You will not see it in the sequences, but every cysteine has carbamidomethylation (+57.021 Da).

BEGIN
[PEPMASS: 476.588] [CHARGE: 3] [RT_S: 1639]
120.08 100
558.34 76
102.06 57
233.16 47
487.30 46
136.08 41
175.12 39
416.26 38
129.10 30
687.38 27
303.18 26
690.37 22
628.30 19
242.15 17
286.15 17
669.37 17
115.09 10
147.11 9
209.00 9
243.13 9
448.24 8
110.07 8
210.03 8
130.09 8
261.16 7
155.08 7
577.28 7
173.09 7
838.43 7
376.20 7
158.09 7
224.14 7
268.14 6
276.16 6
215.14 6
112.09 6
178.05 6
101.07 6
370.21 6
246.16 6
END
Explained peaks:
  558.34 y5
  102.06 imm(E)
  487.30 y4
  175.12 y1
  416.26 y3
  687.38 y6
  303.18 y2
  628.30 b5
  242.15 b2
  286.15 y2-NH3
  669.37 y6-H2O
  243.13 int. EL
  158.09 y1-NH3
  224.14 b2-H2O
  215.14 int. EL-CO
  112.09 imm(R-NH3)
  101.07 imm(Q)
  370.21 b3
Proposed sequence: (+42.01)-AKQEELEAALQR
Certainty: 85%
Molecular formula: C60H102N18O22; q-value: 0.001; Protein match: Keratin, type II cytoskeletal 7 (KRT7, P08729); Protein positions: 352-363

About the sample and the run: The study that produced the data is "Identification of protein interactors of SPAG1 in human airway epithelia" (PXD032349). Biological source: Homo sapiens. The peptides come from proteins digested with trypsin. The measurements used Q Exactive HF as the mass spectrometer and HCD for fragmentation.